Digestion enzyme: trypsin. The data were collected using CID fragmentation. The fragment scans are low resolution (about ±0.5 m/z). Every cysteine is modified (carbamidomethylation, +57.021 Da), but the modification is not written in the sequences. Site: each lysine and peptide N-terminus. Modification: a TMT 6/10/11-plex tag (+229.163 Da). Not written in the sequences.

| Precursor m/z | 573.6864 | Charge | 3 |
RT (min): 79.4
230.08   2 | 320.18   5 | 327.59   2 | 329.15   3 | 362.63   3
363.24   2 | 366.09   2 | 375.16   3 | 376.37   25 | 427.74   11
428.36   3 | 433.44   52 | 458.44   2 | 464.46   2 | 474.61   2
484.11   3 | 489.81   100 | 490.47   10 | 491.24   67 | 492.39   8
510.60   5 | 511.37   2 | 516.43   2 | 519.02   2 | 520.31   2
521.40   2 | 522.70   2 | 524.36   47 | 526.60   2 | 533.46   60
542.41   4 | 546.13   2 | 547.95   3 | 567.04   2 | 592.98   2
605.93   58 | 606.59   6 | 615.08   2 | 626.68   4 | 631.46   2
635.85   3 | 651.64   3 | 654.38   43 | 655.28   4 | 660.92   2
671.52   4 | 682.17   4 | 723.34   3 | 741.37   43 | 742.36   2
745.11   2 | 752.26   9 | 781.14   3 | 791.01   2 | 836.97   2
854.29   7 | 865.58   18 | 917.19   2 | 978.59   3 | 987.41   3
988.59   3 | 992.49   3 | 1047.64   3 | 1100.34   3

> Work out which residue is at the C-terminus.
That is lysine (K).

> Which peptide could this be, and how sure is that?
  ALQPLLISYDK | 0.99

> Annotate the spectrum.
y1 (376.37), y2 (491.24), y3 (654.38), y4 (741.37), y5++ (427.74), b3 (542.41), b5 (752.26), b6 (865.58), b6++ (433.44), b7 (978.59), b7++ (489.81), b8++ (533.46), b9++ (615.08), y4-H2O (723.34), b8-H2O (1047.64), b9-H2O++ (605.93), b8-H2O++ or b3-H2O (524.36), y2 isotope (492.39), y3 isotope (655.28), y4 isotope (742.36)

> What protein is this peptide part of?
Carbonic anhydrase 2 (Ca2, P00920, Mus musculus), residues 43 to 53; it is shared, with other genes numbering 1.

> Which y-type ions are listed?
y1, y2, y3, y4 and y5.

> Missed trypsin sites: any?
No, none.

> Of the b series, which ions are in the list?
b3, b5, b6, b7, b8 and b9.